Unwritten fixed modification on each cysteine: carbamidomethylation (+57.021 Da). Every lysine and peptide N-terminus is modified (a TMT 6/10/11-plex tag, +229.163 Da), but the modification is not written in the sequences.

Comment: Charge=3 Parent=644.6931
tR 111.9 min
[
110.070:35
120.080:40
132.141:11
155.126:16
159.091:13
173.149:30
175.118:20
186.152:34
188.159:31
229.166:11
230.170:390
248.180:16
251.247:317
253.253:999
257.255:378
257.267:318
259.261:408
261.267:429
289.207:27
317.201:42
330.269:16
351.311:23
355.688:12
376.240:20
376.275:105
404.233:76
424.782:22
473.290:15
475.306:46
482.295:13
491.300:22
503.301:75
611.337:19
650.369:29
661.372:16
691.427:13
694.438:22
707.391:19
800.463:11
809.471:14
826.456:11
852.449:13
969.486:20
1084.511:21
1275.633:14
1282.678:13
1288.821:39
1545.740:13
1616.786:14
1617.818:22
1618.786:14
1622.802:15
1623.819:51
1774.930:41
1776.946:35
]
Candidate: SSVFGFDDKDK
Confidence in the match: 0.90
Runners-up: n/a
Mods: only the fixed ones; Chemical formula: C79[13C]12H141N16[15N]3O26; Calculated monoisotopic mass: 1931.0609 Da; Error: -1.8 ppm; Bonds covered: 9 of 10; Source protein: Major vault protein (MGAL_10B062589, A0A8B6C847); Position in protein: 602-612; Protein's organism: Mytilus galloprovincialis; Order taken from the database: F6-D7
Explained peaks: 230.17 whole tag; 376.28 y_1; 404.23 b_2; 503.30 b_3; 475.31 a_3; 317.20 b_1; 120.08 imm. F; 650.37 b_4; 289.21 a_1; 491.30 y_2; 424.78 y_3++; 1084.51 b_8; 376.24 a_2; 969.49 b_7; 707.39 b_5; 473.29 y_2-H2O; 482.30 y_4++

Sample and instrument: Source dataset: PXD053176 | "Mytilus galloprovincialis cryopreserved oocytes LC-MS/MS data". Organism(s): Mytilus galloprovincialis. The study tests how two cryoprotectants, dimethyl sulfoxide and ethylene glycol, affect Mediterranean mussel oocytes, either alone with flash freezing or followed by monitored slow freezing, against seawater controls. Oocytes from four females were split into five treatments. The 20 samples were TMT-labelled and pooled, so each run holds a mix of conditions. Digest: trypsin. Spectrometer: LTQ Orbitrap Elite.